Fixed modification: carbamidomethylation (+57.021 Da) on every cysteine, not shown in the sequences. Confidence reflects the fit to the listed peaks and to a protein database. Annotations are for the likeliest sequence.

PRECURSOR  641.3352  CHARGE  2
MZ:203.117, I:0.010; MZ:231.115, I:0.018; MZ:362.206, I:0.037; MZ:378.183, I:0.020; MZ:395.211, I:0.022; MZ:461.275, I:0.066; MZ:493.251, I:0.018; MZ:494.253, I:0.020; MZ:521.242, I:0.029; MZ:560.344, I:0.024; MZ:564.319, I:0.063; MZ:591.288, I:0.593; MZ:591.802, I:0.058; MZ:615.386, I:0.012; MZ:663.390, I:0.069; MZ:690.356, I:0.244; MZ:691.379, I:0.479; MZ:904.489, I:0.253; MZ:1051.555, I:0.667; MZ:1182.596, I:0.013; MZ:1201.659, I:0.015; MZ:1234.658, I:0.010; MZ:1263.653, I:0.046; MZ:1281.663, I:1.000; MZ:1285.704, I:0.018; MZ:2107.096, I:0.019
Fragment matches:
* 1281.663 = precursor
* 1051.555 = y8
* 591.288 = y5
* 691.379 = b5
* 904.489 = y7
* 690.356 = y6
* 663.390 = a5
* 461.275 = internal-FK(hib)V
* 591.802 = y9²⁺
* 362.206 = internal-FK(hib)
* 378.183 = b3
* 493.251 = internal-MFK(hib)
* 231.115 = b2
* 1182.596 = y9
Rank 1: VMFK(hib)VPGFDR
ID confidence: fairly confident
Protein: Acyl-coenzyme A thioesterase 13 (Acot13, Q9CQR4); Location: 14-23; Species: Mus musculus; Residues the ladder does not order: P6-R10

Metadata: The sample comes from Mus musculus. Sample details: material: kidney. Enzyme used for proteolysis: trypsin. Recorded on timsTOF Pro. Where isotope peaks gave a fragment's charge, it was converted to its singly charged m/z.